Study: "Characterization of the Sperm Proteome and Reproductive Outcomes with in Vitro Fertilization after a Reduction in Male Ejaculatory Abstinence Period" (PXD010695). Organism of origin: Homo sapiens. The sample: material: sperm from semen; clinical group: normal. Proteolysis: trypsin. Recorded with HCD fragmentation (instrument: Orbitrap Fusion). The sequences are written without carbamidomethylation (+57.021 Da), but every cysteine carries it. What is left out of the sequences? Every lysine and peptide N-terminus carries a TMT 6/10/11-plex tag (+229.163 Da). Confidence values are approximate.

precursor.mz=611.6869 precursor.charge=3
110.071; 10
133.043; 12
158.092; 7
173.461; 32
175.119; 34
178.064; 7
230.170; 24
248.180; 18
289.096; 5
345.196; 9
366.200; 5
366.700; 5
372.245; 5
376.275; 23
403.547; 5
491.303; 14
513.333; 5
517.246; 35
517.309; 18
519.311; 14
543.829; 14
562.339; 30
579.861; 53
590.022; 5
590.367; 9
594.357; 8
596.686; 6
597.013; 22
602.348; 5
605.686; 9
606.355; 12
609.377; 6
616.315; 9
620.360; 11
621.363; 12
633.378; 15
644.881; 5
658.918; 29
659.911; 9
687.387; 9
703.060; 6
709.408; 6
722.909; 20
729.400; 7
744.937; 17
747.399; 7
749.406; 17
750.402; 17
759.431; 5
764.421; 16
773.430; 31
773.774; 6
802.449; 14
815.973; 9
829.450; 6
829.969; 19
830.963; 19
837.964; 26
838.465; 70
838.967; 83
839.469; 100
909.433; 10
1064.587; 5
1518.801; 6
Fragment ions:
ion	m/z
y1+ +R	175.119
y5+	517.309
y7+ +TE	747.399
y9++ +IK	609.377
y12++ +GDV	744.937
b1+ +D	345.196
b3+ +GD	517.246
b4+ +V	616.315
b5+ +I	729.400
b6++ +K	543.829
b7++ +T	594.357
b9++ +EG	687.387
b10++ +A	722.909
b11++ +T	773.430
b12++ +L	829.969
y1-NH3+	158.092
b11-H2O++	764.421
precursor-H2O+++	605.686
intact tag	230.170
Possible sequences:
#1 DGDVIKTEGATLR [very high]
Modified residues: only the fixed ones; Molecular formula: C73[13C]8H139N19[15N]2O26; Calculated monoisotopic mass: 1832.0409 Da; Matched intensity: 28%; From protein: Endoribonuclease LACTB2 (LACTB2, Q53H82); Protein positions: 126-138; Organism: Homo sapiens